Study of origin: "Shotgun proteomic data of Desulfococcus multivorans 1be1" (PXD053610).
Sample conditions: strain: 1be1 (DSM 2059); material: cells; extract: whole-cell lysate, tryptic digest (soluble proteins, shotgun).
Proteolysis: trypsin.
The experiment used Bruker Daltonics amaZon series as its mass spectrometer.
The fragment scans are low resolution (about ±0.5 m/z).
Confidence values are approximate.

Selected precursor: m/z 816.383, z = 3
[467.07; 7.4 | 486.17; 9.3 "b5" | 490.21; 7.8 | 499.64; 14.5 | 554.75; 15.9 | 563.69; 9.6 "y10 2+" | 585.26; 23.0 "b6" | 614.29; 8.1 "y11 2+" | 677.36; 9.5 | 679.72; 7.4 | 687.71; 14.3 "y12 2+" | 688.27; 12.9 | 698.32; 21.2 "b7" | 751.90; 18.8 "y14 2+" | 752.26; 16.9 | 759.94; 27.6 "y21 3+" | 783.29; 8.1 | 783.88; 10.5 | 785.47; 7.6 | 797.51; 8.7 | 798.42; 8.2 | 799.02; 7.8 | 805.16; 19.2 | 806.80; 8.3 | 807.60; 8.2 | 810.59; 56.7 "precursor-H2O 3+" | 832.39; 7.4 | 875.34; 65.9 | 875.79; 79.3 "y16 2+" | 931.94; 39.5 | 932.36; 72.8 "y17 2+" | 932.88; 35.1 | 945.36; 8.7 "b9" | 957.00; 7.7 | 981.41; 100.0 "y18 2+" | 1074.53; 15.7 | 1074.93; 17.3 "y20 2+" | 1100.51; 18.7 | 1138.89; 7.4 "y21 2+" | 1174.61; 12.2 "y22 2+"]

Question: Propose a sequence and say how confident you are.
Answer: VAEGEVLSC[Carbamidomethyl]GAFTEPDHGSDITR 0.99

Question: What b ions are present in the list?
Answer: b5, b6, b7 and b9.

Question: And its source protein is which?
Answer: Acyl-CoA dehydrogenase domain-containing protein (dsmv_0664, S7UPL1), residues 114 to 136.